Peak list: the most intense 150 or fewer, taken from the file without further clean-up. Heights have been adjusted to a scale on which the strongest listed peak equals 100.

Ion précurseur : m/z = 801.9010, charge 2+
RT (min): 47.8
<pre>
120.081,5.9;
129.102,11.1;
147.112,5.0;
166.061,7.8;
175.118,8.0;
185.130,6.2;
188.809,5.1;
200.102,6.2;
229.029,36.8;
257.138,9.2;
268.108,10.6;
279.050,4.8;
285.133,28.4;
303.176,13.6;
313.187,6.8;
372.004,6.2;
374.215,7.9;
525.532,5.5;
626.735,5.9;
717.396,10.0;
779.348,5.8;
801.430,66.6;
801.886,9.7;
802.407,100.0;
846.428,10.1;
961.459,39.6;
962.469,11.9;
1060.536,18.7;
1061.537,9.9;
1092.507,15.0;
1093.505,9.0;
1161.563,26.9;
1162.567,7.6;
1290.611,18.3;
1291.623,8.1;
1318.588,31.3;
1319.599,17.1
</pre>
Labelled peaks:
- 175.118: y1 +R
- 303.176: y2 +Q
- 374.215: y3 +A
- 717.396: y6 +TEI
- 846.428: y7 +E
- 961.459: y8 +D
- 1060.536: y9 +V
- 1161.563: y10 +T
- 1290.611: y11 +E
- 185.130: b2 +IA
- 313.187: b3 +Q
- 200.102: internal AQ
- 962.469: y8 isotope
- 1061.537: y9 isotope
- 1162.567: y10 isotope
- 1291.623: y11 isotope
Best match: IAQETVDETEIAQR
Certainty: 99%
Close rivals: none
Modified residues: none
Precursor error: -1.4 ppm
Backbone bonds with an ion: 10 of 13
Stretches of unproven order: I1-A2, T9-I11

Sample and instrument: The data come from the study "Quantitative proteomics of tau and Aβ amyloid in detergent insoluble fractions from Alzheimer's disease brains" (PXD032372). The sample was sourced from Homo sapiens. The sample: material: frontal cortex; clinical group: Alzheimer's disease. Digested with trypsin. Recorded with HCD fragmentation (instrument: Orbitrap Eclipse).